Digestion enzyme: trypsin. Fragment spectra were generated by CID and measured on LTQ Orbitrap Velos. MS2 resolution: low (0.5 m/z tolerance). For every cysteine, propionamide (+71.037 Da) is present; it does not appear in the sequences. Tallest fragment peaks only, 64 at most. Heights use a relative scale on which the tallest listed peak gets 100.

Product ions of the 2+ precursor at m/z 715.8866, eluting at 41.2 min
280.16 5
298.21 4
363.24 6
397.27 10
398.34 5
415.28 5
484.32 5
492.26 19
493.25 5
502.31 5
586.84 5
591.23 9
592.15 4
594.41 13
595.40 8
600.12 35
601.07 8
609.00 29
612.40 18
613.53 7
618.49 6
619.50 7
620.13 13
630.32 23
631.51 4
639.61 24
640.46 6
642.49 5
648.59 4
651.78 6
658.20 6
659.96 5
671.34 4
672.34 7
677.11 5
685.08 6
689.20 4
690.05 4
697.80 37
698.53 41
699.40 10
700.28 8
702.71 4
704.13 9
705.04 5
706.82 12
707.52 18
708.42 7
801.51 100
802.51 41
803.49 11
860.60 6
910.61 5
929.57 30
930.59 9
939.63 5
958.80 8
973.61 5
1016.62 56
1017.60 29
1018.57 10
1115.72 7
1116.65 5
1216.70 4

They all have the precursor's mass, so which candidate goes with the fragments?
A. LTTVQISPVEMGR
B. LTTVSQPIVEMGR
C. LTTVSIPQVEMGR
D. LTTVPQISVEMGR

B fits best. Matches (b and y ions) = 9 for A, 14 for B, 11 for C and 10 for D.

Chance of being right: 99%
Matched peaks:
801.51	y7
1016.62	y9
802.51	y7 isotope
600.12	y11-H2O^2+
929.57	y8
609.00	y11^2+
1017.60	y9 isotope
630.32	b6
492.26	y4
612.40	b6-H2O
706.82	precursor-H2O^2+
397.27	b4-H2O
930.59	y8 isotope
704.13	y6
591.23	y5
1115.72	y10
613.53	b6-H2O isotope
363.24	y3
493.25	y4 isotope
484.32	b5-H2O
939.63	b9
705.04	y6 isotope
415.28	b4
502.31	b5
1116.65	y10 isotope
1216.70	y11
631.51	b6 isotope
592.15	y5 isotope
298.21	b3-H2O